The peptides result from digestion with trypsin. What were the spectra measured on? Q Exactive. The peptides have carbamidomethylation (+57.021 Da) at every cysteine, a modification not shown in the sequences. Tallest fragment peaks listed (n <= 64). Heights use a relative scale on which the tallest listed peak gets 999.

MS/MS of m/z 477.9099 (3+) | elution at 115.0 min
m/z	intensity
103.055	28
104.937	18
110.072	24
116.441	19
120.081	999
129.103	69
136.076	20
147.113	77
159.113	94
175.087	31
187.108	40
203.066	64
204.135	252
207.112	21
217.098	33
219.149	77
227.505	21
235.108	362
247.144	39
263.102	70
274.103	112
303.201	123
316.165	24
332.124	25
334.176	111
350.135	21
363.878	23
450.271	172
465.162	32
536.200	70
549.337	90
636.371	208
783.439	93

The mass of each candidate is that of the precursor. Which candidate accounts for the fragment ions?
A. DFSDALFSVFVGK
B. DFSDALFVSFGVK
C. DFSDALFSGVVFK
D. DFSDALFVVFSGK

It is A, DFSDALFSVFVGK.

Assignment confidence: 99%
Marked peaks: 120.08 = immonium F | 129.10 = y1-H2O | 147.11 = y1 | 187.11 = y2-NH3 | 203.07 = SD internal | 204.14 = y2 | 219.15 = VF-CO internal | 235.11 = a2 | 247.14 = VF internal | 263.10 = b2 | 274.10 = SDA internal | 303.20 = y3 | 316.17 = FSV-H2O internal | 332.12 = b3-H2O | 334.18 = FSV internal | 350.14 = b3 | 450.27 = y4 | 465.16 = b4 | 536.20 = b5 | 549.34 = y5 | 636.37 = y6 | 783.44 = y7